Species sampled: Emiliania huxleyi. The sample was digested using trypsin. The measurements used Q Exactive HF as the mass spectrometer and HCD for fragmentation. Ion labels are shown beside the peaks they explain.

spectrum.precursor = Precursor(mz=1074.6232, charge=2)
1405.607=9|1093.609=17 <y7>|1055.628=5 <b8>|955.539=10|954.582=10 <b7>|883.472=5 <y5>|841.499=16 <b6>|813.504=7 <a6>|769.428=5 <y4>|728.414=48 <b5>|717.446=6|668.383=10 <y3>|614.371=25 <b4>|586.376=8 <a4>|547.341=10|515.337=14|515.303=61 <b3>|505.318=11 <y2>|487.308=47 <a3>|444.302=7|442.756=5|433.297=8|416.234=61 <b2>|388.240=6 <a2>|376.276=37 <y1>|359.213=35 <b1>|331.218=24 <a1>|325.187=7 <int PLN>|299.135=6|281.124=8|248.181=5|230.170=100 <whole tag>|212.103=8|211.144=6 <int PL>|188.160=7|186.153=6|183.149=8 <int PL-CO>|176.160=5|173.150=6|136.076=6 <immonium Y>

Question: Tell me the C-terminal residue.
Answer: Lysine, written K.

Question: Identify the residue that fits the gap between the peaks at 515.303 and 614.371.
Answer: That is a gap of 99.068, so it matches valine (V) (residue mass 99.068).

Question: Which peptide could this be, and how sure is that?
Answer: (tmt)-EGVVNILTPLNTYEK(tmt) [0.99]

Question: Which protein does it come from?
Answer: Delta-carbonic anhydrase (Q0ZB86), residues 571 to 585 (shared; other genes: 1).

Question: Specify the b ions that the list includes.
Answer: b1, b2, b3, b4, b5, b6, b7 and b8.

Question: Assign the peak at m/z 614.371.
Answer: The peak at m/z 614.371 belongs to b4, i.e. the first 4 residues (EGVV), charge 1+.

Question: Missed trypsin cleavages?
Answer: The peptide contains none.